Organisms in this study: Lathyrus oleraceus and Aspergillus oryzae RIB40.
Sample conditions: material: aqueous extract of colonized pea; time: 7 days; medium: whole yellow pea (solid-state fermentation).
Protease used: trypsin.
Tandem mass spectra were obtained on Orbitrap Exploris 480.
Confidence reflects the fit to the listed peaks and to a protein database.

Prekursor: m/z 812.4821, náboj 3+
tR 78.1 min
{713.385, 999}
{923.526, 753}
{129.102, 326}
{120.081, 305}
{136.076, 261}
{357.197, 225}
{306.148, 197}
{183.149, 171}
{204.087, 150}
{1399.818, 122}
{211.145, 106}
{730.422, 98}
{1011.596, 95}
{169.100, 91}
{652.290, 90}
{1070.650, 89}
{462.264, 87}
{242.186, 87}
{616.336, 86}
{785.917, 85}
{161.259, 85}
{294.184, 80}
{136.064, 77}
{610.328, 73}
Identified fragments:
616.34	y6
713.39	y7
357.20	y7 2+
923.53	y9
462.26	y9 2+
242.19	b2
1070.65	b10
1399.82	b13
129.10	y1-H2O
183.15	int(PI-CO)
211.15	int(PI)
294.18	int(PPV)
Top candidate: LKPPVPEPIVVTELPLPPVADSK (prob. 90%)
Mass error: +6.5 ppm
Cleavages seen: 6 of 22
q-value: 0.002
Protein match: DNA, SC009 (AO090009000539, Q2UTY5)
Residues: 32-54
Taxon: Aspergillus oryzae